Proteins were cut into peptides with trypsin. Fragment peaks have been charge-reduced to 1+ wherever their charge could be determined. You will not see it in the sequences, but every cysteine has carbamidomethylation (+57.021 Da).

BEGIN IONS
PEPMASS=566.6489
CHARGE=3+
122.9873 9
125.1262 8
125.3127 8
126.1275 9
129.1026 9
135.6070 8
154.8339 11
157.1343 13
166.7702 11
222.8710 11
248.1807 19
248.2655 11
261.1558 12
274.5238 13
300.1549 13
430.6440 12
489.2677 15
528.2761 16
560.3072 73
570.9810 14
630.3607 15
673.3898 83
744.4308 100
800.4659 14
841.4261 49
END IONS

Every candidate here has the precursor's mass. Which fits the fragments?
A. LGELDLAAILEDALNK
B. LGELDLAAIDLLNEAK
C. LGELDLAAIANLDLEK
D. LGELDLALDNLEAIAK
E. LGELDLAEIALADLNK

Option E: LGELDLAEIALADLNK.

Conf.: 99%
Annotation:
- y1-H2O+, 129.1026
- y2+, 261.1558
- b3+, 300.1549
- y4+, 489.2677
- b5+, 528.2761
- y5+, 560.3072
- y6+, 673.3898
- y7+, 744.4308
- b8+, 841.4261